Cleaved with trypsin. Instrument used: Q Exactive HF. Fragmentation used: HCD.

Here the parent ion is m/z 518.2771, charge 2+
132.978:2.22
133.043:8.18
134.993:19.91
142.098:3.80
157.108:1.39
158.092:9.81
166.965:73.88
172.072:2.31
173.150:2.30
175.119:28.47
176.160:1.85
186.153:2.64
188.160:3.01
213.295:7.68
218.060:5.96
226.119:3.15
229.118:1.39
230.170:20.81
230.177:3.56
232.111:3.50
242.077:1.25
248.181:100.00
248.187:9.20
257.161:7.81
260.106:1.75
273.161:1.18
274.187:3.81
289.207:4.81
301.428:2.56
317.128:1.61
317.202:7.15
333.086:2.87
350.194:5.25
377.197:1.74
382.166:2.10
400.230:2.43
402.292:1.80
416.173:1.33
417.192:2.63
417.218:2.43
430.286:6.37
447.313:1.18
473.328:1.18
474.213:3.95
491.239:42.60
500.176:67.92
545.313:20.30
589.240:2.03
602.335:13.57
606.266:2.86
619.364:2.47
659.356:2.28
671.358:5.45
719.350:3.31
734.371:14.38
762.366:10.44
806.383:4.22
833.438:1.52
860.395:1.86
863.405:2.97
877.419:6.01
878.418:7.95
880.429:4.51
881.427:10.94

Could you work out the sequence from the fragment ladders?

The precursor appears at m/z 518.2771 with charge 2+; its neutral mass is 1034.540 Da.

Stepping through the y ions from the C-terminus, beginning from water plus a proton (19.018):
y1 175.119: +156.101 = R
y2 274.187: +99.068 = V
y4 491.239: +217.052 = maybe C(+57.02) + G; order not shown
y5 606.266: +115.027 = D
y6 719.350: +113.084 = L/I
From the end of the y ladder to the whole peptide (MH+): 316.20 = S with the terminal +229.16

Take a proton (1.007) as the start and read the b series from the N-terminus:
b1 317.202: +316.195 = S with the terminal +229.16
b2 430.286: +113.084 = L/I
b3 545.313: +115.027 = D
b4 602.335: +57.022 = G
b5 762.366: +160.031 = C(+57.02)
Between the last b ion and the whole peptide (MH+ - H2O): 255.17 = maybe R + V; order not shown

matched_peptide = [TMT6plex]-SLDGC[Carbamidomethyl]VR; calculated_mass = 1034.538 Da. The masses do not tell L from I, so that choice is not read from the ladders.

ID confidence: 99%
Ion assignments: 175.119 [y1], 274.187 [y2], 491.239 [y4], 606.266 [y5], 719.350 [y6], 317.202 [b1], 430.286 [b2], 545.313 [b3], 602.335 [b4], 762.366 [b5], 157.108 [y1-H2O], 158.092 [y1-NH3], 257.161 [y2-NH3], 417.192 [y3-NH3], 474.213 [y4-NH3], 589.240 [y5-NH3], 289.207 [a1], 402.292 [a2], 734.371 [a5], 317.128 [GC[Carbamidomethyl]V internal], 333.086 [DGC[Carbamidomethyl] internal], 133.043 [Imm-C(cam)], 230.170 [whole tag]